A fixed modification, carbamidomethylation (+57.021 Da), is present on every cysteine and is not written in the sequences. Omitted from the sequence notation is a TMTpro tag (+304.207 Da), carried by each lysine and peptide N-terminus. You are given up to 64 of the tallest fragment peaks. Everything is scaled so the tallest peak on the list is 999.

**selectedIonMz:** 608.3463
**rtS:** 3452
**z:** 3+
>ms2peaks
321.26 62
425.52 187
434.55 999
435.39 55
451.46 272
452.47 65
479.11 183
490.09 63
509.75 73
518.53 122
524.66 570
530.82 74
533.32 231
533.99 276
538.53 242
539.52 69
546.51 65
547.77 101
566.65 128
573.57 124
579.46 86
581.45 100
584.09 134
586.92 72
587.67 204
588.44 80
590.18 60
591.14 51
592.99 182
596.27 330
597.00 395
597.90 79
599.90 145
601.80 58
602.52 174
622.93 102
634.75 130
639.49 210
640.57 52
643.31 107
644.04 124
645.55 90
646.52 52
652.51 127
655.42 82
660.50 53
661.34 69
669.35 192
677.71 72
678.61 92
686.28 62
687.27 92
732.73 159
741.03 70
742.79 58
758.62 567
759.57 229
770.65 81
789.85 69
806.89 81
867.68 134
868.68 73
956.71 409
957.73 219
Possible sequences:
- EPNLPTPMTSK - firm
PTMs: only the fixed ones | Molecular formula: C68[13C]14H137N15[15N]4O24S | Theoretical neutral mass: 1822.0156 Da | Precursor mass error: +0.8 ppm | Bonds covered: 7 of 10 | Neutral mass: 1822.017 Da | Order not fixed by the main ion series: E1-N3, P5-T6
What each peak is:
- y5(2+), 434.55
- y7-18(2+), 524.66
- b4, 758.62
- b6, 956.71
- y1, 451.46
- y2, 538.53
- y7(2+), 533.32
- b4 isotope, 759.57
- b6 isotope, 957.73
- y3, 639.49
- b6(2+), 479.11
- b8(2+), 592.99
- parent-18(3+), 602.52
- y5, 867.68
- b8-18(2+), 584.09
- b7-18(2+), 518.53
- b10(2+) or y10-17(2+), 687.27
- b3, 645.55
- y4, 770.65
- y5 isotope, 868.68
- y2 isotope, 539.52
- y1 isotope, 452.47
- y8(2+), 590.18
- y3 isotope, 640.57

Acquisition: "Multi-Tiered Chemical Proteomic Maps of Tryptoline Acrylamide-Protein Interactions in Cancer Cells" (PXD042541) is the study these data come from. Derived from Homo sapiens. The sample: strain: Ramos; material: cells. Protein cleavage by trypsin. The technique used to fragment the peptides was CID. MS2 resolution: low (0.5 m/z tolerance).